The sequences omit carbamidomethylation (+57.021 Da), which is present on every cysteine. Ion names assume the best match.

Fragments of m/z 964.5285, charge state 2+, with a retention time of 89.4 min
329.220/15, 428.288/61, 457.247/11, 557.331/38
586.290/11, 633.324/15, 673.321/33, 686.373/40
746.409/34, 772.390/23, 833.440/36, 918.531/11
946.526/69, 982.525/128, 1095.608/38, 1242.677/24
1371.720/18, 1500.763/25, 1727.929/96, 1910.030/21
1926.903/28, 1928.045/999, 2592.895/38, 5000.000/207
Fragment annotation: {"b3": 329.22, "b4": 428.29, "y3": 457.25, "b5": 557.33, "y4": 586.29, "y5": 673.32, "b6": 686.37, "y6": 772.39, "b7": 833.44, "a8": 918.53, "b8": 946.53, "y8": 982.53, "y9": 1095.61, "y10": 1242.68, "y11": 1371.72, "y12": 1500.76, "y14": 1727.93, "precursor": 1928.05}
Best hit: SLKVEEFLPIVSEFYK [toss-up, 50%]; else SIKVEEFLPIVSEFYK [toss-up, 50%]
These differ only by I and L, which have the same mass.

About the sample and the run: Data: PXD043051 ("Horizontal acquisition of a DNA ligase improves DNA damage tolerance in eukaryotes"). The sample was prepared from Adineta vaga. Sample details: material: whole animal soluble protein extract. The protein sample was treated with trypsin for digestion. Analysis was carried out on timsTOF Pro.